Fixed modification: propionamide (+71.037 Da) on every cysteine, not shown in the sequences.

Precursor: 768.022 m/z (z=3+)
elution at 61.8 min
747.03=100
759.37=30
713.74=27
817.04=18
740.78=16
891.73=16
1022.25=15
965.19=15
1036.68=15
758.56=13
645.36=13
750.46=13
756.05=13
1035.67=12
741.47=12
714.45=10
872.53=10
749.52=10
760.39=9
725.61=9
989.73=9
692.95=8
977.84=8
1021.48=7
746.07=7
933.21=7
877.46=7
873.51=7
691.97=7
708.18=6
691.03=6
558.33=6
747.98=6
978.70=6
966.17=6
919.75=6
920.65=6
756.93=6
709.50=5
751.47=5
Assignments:
y4 558.33
y5 645.36
y11(2+) or y17(3+) 713.74
y6-H2O 741.47
y6 759.37
y6+i 760.39
y7 872.53
y7+i 873.51
b7 877.46
y14(2+) 891.73
y15(2+) 965.19
y16(2+) 1021.48
y8 1035.67
Sequence: YPLM[Oxidation]NEIKDM[Oxidation]YLNSYYGR (prob. 0.99)
Intensity explained: 34%; Backbone bonds with an ion: 9 of 17; Protein's organism: Clostridioides difficile; Measured neutral mass: 2301.044 Da

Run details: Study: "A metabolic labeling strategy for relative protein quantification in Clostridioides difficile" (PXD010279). Sampled organism(s): Clostridioides difficile 630. Digestion of the proteins employed trypsin. Fragment spectra were generated by CID and measured on LTQ Orbitrap Velos. Fragments were measured at unit resolution, so match them within 0.5 m/z.